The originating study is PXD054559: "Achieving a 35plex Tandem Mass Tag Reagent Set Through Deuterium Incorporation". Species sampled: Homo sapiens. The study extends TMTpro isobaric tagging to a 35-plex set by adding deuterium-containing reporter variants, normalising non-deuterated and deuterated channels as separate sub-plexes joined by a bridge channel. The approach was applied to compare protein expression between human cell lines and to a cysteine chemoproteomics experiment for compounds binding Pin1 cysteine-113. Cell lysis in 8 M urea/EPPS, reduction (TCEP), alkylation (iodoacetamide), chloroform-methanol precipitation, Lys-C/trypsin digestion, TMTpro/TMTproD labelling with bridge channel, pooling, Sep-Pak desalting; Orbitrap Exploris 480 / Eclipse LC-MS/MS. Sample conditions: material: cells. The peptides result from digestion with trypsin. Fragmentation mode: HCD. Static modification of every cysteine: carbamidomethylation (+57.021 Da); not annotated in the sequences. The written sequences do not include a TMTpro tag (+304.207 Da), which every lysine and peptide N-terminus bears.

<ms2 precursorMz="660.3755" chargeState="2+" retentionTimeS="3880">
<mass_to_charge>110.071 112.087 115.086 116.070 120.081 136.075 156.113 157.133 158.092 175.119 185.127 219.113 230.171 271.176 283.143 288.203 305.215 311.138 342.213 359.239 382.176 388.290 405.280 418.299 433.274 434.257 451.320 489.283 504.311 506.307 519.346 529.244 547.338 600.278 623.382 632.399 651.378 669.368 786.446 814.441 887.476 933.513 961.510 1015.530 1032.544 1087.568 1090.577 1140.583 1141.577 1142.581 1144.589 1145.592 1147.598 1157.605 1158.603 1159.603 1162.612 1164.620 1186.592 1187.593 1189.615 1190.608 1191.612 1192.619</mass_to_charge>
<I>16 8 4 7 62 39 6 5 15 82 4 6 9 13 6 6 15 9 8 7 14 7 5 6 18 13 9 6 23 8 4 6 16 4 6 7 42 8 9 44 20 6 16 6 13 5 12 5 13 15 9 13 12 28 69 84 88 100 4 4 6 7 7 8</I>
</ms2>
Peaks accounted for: 175.119 y(1), 288.203 y(2), 359.239 y(3), 506.307 y(4), 669.368 y(5), 887.476 y(7), 433.274 b(1), 504.311 b(2), 651.378 b(3), 814.441 b(4), 961.510 b(5), 1032.544 b(6), 158.092 y(1)-NH3, 271.176 y(2)-NH3, 342.213 y(3)-NH3, 489.283 y(4)-NH3, 405.280 a(1), 623.382 a(3), 786.446 a(4), 933.513 a(5), 382.176 internal AFY, 529.244 internal AFYF, 112.087 R-NH3 immonium, 120.081 F immonium, 136.075 Y immonium, 305.215 tag ion
Top hit: QAFYFALR
How sure: almost certain
Mods: only the fixed ones; Precursor error: +0.5 ppm; Explained intensity: 44%; Residues whose order the peaks leave open: none